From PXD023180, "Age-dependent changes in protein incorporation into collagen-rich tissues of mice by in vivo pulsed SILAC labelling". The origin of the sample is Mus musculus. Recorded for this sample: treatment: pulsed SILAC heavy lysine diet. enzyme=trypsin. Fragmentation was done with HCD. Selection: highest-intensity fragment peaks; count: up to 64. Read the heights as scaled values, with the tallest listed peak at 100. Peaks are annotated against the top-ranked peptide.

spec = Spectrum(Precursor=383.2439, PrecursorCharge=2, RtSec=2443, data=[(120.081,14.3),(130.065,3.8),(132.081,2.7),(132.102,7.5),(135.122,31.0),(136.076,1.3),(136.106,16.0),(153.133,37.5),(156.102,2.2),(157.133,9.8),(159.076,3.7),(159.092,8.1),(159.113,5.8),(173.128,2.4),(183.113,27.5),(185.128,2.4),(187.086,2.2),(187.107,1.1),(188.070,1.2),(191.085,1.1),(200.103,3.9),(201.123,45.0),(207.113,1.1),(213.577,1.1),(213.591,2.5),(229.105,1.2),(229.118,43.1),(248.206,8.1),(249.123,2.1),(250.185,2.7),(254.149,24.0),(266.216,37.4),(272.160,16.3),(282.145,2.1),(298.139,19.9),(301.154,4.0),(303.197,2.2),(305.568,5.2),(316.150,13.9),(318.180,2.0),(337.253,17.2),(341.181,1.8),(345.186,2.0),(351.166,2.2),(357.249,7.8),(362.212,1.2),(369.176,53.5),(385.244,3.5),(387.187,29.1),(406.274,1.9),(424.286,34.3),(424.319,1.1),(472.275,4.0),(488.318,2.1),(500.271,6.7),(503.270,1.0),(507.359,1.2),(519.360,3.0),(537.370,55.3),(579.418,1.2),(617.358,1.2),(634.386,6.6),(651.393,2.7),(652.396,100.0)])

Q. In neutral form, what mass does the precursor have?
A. Computed: 764.473 Da. Method: (m/z − 1.00728) × 2.

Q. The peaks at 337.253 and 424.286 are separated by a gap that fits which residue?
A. A gap of 87.033 fits serine (S), residue mass 87.032.

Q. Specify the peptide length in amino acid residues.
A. Number of residues: 7.

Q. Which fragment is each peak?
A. y1 153.133; y2 266.216; y3 337.253; y4 424.286; y5 537.370; y6 652.396; b2 229.118; b5 500.271; y1-H2O 135.122; y1-NH3 136.106; y2-H2O 248.206; y4-H2O 406.274; y5-H2O 519.360; y6-H2O 634.386; a2 201.123; a5 472.275; internal-AI-CO 157.133; internal-SA 159.076; internal-AI 185.128; internal-LSA-H2O 254.149; internal-LSA 272.160; internal-DLS-H2O 298.139; internal-DLS 316.150; internal-LSAI 385.244; internal-DLSA 387.187

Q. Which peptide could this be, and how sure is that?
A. IDLSAIK(+6)
Est. probability: 99%

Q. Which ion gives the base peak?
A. The identity of the m/z 652.396 peak is y6: the last 6 residues (DLSAIK), charge 1+.

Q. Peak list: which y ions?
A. y1, y2, y3, y4, y5 and y6.